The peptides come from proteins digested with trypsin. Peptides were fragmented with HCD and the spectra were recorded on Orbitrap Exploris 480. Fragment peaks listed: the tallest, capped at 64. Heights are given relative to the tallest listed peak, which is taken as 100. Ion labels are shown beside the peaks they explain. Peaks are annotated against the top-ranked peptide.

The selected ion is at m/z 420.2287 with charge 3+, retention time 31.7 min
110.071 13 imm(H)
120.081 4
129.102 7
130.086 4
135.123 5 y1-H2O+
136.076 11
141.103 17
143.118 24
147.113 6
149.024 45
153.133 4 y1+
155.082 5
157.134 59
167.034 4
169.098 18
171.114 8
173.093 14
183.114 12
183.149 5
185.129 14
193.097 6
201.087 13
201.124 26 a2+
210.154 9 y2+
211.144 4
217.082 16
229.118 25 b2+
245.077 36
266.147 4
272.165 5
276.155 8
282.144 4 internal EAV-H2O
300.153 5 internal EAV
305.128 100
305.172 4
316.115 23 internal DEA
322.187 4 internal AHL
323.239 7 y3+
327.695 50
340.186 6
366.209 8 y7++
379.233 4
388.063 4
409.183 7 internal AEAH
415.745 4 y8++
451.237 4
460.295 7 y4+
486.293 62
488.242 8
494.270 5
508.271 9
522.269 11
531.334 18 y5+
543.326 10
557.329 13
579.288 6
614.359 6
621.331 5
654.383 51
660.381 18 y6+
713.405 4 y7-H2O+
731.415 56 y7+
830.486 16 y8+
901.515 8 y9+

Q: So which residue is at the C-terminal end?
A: K = lysine.

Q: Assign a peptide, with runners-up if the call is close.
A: LDEAVAEAHLGK(+6)
ID confidence: high, 99%

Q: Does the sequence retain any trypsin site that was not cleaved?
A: None present.